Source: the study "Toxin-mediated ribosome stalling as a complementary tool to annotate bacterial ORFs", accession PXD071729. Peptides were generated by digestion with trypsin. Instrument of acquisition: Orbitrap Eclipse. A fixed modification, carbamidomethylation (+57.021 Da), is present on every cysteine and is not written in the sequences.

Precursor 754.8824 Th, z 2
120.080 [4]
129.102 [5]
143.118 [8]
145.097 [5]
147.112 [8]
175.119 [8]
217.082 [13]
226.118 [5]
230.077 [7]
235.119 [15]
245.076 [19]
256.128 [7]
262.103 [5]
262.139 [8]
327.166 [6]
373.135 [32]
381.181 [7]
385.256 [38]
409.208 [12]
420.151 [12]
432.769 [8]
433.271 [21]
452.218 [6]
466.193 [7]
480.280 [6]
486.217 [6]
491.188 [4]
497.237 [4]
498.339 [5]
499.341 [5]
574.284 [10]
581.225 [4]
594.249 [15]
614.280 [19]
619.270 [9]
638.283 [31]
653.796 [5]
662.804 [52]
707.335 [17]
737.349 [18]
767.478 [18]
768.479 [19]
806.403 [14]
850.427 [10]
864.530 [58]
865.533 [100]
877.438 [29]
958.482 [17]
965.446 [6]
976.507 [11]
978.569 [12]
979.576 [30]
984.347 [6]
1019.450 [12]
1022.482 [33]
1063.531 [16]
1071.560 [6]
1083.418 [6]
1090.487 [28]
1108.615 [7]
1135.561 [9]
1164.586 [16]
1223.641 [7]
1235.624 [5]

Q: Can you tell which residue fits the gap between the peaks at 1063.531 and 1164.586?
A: The gap equals 101.055 and corresponds to threonine (T), which has a residue mass of 101.048.

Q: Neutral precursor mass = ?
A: Subtract 1.00728 from the m/z and multiply the result by 2: 1507.750 Da.

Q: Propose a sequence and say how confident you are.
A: TATATSVAVIGMACR [99%]

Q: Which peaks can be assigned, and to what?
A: a2 145.10, y1 175.12, b3-H2O 256.13, b4-H2O 327.17, y11-NH3++ 574.28, y5 594.25, y6 707.34, y7 806.40, y8 877.44, y9 976.51, y10 1063.53, y11 1164.59, y12 1235.62
Likely interfering peptide: DEQIGDLVGEAM[Oxidation]SK, 2+, precursor 754.35. Ions: y1 147.11, b2 245.08, b3 373.14, y3 381.18, y4 452.22, b4 486.22, y6 638.28, y7 737.35, y10 1022.48, y11 1135.56